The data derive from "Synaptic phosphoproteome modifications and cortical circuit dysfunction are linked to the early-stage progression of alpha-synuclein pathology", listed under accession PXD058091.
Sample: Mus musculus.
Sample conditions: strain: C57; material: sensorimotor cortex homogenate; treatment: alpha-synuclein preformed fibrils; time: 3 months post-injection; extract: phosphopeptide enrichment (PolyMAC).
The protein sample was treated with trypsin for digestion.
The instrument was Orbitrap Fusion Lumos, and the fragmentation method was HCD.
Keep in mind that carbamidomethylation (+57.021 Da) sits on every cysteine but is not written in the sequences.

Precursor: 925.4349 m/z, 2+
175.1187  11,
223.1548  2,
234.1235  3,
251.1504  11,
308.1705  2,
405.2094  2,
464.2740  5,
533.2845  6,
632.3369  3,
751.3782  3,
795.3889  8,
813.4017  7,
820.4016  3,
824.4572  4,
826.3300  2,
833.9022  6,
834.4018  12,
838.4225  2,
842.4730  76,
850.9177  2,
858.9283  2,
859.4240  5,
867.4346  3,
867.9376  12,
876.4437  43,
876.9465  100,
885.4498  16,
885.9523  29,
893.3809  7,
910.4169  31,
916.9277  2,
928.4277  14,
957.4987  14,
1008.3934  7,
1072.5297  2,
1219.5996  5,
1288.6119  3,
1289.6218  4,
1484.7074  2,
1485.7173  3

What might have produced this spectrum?
LHGRS[+79.9663]FDDPIVQTER 0.99

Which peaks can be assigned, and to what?
842.47	y7
876.44	precursor-H3PO4++
910.42	b8-H3PO4
957.50	y8
175.12	y1
251.15	b2
795.39	b7-H3PO4
1008.39	b8
1219.60	y10
464.27	b4
824.46	y7-H2O
1289.62	y11-H3PO4 13C
1288.61	y11-H3PO4
632.34	y5
751.38	y13-H3PO4++
308.17	b3
916.93	precursor-NH3++
223.15	a2
405.21	y3
1072.53	y9

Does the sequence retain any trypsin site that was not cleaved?
1 in total, after R4.